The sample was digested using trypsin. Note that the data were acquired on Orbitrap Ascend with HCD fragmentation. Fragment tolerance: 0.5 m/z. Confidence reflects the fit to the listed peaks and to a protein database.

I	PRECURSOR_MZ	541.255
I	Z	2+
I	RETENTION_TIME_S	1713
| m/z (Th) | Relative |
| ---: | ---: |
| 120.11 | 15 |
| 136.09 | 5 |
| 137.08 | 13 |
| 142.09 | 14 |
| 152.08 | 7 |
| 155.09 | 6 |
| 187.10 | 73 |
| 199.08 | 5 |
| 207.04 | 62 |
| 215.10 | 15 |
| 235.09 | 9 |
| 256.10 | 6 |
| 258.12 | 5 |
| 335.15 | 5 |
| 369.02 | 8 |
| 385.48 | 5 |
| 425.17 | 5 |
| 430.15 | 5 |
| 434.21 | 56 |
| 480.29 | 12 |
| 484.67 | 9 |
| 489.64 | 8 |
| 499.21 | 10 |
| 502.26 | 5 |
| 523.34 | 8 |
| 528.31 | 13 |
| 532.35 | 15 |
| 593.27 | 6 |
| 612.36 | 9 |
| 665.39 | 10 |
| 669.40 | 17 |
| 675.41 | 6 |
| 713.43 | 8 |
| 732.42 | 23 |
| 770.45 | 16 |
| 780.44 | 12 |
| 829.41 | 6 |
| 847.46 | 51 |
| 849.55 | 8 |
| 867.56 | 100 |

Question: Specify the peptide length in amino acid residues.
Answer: Residues: 10.

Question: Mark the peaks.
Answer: 155.09 y1, 528.31 y5, 675.41 y6, 732.42 y7, 847.46 y8, 235.09 b2, 137.08 y1-H2O, 829.41 y8-H2O, 207.04 a2, 532.35 p-H2O^2, 120.11 Imm-F

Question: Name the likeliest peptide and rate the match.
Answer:
- SFDGFSSAQK[Label:13C(6)15N(2)] | confident

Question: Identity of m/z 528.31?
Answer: The peak at m/z 528.31 belongs to y5, i.e. the last 5 residues (SSAQK), charge 1+.

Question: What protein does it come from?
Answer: Heme-binding protein 2 (HEBP2, Q9Y5Z4), residues 141 to 150.

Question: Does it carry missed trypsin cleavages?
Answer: No missed cleavages.